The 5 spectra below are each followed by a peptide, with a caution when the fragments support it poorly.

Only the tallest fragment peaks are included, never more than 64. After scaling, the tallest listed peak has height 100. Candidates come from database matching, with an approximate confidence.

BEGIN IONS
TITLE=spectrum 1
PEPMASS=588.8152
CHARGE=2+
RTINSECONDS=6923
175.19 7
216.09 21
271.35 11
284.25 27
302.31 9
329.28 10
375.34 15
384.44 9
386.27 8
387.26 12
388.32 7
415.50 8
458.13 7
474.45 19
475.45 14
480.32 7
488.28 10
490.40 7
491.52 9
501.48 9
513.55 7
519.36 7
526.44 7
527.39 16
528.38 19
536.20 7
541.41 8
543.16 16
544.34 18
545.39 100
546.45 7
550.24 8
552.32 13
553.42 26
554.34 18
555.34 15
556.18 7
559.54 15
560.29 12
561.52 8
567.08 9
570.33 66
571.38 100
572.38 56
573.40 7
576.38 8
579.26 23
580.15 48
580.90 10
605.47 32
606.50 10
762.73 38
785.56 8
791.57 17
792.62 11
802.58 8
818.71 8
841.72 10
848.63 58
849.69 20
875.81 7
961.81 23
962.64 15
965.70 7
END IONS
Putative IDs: {"TNIGWMVSLR": "99%"}
PTMs: none
Matched intensity: 25%
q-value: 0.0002
Order not fixed by the main ion series: T1-N2, S8-L9
Annotation: {"y1": 175.19, "b2": 216.09, "b3": 329.28, "y3": 375.34, "b4": 386.27, "y4": 474.45, "precursor-H2O++": 580.15, "y5": 605.47, "y5 iso1": 606.50, "b7-NH3": 785.56, "y6": 791.57, "y6 iso1": 792.62, "b7": 802.58, "y7": 848.63, "y7 iso1": 849.69}

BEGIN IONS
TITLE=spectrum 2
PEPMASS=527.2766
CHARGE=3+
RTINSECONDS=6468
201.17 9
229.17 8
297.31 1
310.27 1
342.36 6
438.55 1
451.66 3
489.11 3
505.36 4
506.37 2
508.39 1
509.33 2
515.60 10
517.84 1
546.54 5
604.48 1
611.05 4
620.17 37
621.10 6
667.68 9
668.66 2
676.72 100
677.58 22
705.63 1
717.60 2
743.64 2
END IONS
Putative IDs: {"NNLFTDVAC[+57.0215]GRGKK": "90%"}
PTMs: carbamidomethylation on C9
Matched intensity: 74%
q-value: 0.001
Order not fixed by the main ion series: T5-K14
Annotation: {"a2": 201.17, "b2": 229.17, "b3": 342.36, "y12+++": 451.66, "y10++": 546.54, "y11-H2O++": 611.05, "y11++": 620.17, "y12-H2O++": 667.68, "y12++": 676.72}

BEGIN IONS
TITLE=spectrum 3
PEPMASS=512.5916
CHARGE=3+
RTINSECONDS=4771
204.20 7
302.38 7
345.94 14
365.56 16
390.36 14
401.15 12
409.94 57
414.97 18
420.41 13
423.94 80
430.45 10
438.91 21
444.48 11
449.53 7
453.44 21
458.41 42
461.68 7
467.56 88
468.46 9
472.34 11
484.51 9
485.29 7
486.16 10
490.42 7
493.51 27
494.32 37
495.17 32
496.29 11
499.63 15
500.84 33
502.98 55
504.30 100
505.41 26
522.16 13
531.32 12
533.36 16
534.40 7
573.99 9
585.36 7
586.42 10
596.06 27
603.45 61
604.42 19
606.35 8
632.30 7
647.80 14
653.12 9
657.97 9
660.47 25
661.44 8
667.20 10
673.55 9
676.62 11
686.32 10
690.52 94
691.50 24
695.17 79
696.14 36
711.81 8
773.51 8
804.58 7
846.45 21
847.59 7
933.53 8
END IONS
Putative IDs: {"MEEAAAGATKASSRR": "80%"}
Annotation: {"b6++": 302.38, "b3": 390.36, "y8++": 438.91, "y9++": 467.56, "y10++": 502.98, "y12++": 573.99, "b6-H2O": 585.36, "b6 or b13++": 603.45, "b7": 660.47, "b7 iso1": 661.44, "y9": 933.53}

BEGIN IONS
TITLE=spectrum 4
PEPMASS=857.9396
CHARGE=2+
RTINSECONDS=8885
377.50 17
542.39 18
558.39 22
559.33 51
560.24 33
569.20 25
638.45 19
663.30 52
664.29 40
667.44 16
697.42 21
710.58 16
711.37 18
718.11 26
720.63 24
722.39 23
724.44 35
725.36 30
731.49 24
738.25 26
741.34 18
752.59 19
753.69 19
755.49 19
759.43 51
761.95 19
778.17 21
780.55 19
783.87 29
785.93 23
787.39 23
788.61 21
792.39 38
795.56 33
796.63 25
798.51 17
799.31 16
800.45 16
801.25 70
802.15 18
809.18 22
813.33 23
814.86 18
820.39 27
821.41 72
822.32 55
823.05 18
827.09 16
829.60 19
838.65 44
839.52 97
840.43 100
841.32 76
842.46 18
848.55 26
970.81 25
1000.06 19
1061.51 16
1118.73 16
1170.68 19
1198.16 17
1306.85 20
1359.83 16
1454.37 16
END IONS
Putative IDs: none found

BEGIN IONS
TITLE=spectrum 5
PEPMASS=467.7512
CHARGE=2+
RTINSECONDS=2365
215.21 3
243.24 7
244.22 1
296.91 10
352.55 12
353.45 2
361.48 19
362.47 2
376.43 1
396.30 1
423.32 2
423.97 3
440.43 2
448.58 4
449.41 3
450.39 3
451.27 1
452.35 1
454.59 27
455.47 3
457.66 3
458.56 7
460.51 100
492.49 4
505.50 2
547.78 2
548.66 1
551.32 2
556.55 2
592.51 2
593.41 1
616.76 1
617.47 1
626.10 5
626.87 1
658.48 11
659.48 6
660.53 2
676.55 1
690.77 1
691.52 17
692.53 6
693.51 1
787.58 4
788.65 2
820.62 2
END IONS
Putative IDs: unidentified

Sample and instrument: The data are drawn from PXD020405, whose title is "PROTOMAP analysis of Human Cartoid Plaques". In terms of species, the sample is from Homo sapiens. 100 µg protein extract separated on 10% SDS-PAGE; each lane cut into 22 bands, in-gel trypsin digestion; label-free LC-MS/MS on LTQ or LTQ Orbitrap Velos. The digestion used trypsin. The experiment used CID for fragmentation. Fragment masses are of low resolution, good to about 0.5 m/z.